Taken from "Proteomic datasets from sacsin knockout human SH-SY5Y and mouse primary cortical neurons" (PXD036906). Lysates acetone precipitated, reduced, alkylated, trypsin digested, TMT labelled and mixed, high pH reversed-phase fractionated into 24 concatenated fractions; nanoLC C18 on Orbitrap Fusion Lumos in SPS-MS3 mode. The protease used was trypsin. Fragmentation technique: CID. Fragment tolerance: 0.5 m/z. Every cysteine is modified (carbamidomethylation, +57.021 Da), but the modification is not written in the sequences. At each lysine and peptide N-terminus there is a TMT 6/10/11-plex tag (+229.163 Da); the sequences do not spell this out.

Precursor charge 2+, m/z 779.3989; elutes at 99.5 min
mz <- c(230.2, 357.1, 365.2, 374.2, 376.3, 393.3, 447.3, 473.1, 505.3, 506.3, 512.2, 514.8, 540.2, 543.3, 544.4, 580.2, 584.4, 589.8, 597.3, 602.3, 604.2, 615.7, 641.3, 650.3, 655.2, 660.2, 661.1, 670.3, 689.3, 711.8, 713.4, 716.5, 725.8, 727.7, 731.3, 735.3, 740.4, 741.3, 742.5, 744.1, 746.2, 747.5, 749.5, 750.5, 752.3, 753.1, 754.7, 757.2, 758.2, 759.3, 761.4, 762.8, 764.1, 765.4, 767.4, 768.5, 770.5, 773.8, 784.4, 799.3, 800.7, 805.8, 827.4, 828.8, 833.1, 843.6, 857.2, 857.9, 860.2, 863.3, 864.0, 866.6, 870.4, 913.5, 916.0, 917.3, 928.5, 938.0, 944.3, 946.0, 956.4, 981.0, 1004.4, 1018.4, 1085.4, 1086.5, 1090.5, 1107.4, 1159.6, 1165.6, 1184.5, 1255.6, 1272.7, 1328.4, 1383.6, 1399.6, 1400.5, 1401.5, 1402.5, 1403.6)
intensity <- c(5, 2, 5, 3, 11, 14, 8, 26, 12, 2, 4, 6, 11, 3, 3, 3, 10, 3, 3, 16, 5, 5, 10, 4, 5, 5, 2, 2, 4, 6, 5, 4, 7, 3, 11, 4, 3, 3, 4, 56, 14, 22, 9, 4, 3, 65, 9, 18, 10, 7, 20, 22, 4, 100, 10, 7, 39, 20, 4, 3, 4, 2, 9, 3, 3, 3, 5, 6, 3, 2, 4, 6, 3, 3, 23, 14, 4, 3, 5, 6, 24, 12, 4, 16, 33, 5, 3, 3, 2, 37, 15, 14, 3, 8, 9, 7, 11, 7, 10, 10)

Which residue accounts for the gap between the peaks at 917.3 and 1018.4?
Difference 101.1, in line with threonine (T) (residue mass 101.0).

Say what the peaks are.
374.2: y3 | 473.1: y4 | 602.3: y5 | 731.3: y6 | 917.3: y7 | 1018.4: y8 | 1165.6: y9 | 393.3: b1 | 540.2: b2 | 641.3: b3 | 827.4: b4 | 956.4: b5 | 1085.4: b6 | 1184.5: b7 | 1255.6: b8 | 1383.6: b9 | 365.2: a1 | 512.2: a2 | 799.3: a4 | 770.5: precursor-H2O++ | 1086.5: b6 isotope

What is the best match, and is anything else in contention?
1. YFTWEEVAQR - 0.99

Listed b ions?
b1, b2, b3, b4, b5, b6, b7, b8 and b9.

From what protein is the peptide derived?
Acyl-CoA (8-3)-desaturase (Fads1, Q920L1), residues 21 to 30.

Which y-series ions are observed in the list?
y3, y4, y5, y6, y7, y8 and y9.

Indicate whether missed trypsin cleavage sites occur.
It has none.